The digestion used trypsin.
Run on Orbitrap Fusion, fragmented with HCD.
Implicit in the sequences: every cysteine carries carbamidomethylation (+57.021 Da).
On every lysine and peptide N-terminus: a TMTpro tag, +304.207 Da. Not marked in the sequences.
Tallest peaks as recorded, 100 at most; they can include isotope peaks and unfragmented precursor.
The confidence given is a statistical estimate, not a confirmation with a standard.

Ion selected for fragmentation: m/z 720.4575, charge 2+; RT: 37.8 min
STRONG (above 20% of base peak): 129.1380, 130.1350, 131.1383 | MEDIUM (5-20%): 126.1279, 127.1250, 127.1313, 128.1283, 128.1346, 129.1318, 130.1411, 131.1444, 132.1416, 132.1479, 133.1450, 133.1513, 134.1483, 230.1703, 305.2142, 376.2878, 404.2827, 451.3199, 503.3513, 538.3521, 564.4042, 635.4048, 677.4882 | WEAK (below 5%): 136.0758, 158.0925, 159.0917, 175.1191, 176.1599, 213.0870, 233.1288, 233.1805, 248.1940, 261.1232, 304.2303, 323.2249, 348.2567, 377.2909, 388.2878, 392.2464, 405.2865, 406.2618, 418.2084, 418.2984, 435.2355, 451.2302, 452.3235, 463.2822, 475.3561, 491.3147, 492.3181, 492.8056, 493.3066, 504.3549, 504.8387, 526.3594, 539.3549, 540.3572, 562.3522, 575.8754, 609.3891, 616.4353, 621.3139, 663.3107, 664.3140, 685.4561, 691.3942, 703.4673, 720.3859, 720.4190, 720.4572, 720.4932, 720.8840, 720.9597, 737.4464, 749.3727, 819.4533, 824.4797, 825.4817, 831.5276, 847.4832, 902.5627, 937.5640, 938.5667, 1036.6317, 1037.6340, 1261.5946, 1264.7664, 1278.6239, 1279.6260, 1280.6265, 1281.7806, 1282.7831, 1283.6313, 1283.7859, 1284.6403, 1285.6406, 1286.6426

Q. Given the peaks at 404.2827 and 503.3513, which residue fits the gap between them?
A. Taking the difference yields 99.0686, in agreement with valine (V), residue mass 99.0684.

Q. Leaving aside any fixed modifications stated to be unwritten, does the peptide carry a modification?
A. No, nothing to report.

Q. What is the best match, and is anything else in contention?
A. VVLSQASK
Confidence: 99%
Other possibilities: none

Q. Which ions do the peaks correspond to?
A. reporter at 126.1279; reporter at 127.1250; reporter at 127.1313; reporter at 128.1283; reporter at 128.1346; reporter at 129.1318; reporter at 129.1380; reporter at 130.1350; reporter at 130.1411; reporter at 131.1383; reporter at 131.1444; reporter at 132.1416; reporter at 132.1479; reporter at 133.1450; reporter at 133.1513; reporter at 134.1483; intact tag at 305.2142; a1 at 376.2878; a1 M+1 at 377.2909; b1 at 404.2827; b1 M+1 at 405.2865; y1 at 451.3199; y1 M+1 at 452.3235; a2 at 475.3561; b2 at 503.3513; b2 M+1 at 504.3549; y2 at 538.3521; y2 M+1 at 539.3549; y3 at 609.3891; b3 at 616.4353; b4-H2O at 685.4561; b4 at 703.4673; precursor²⁺ at 720.4572; precursor²⁺ M+1 at 720.9597; y4 at 737.4464; y5 at 824.4797; y5 M+1 at 825.4817; b5 at 831.5276; b6 at 902.5627; y6 at 937.5640; y6 M+1 at 938.5667; y7 at 1036.6317; y7 M+1 at 1037.6340

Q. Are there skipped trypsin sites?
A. No.

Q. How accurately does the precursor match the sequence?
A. Since the calculated m/z is 720.4575, the error works out to 0.0 ppm.

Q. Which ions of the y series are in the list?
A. y1, y2, y3, y4, y5, y6 and y7.

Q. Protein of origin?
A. Protein transport protein Sec31A (Sec31a, Q9Z2Q1), residues 1239 to 1246.